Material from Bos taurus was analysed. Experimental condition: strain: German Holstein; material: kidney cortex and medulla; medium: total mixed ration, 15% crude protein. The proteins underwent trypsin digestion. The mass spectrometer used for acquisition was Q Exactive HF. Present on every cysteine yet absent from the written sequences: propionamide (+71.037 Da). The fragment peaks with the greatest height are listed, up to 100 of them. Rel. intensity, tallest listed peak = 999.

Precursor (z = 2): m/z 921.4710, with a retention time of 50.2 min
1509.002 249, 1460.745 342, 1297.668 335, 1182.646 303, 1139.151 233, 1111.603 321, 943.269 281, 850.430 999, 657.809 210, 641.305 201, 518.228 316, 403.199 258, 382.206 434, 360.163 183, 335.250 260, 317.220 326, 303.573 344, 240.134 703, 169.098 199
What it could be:
- AAPAAYDASDTHLQILGK	fairly high, 90%
Modifications: none
Calculated monoisotopic mass: 1840.9319 Da
Share of listed intensity explained: 65%
Cleavages seen: 7 of 17
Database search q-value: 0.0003
Protein: Guanidinoacetate N-methyltransferase (GAMT, Q2TBQ3)
Taxon: Bos taurus
Observed mass: 1840.927 Da
Interpreted peaks: 317.220 [y3], 1111.603 [y10], 1182.646 [y11], 1297.668 [y12], 1460.745 [y13], 850.430 [y16++], 240.134 [b3], 382.206 [b5], 169.098 [internal AP], 403.199 [internal PAAY]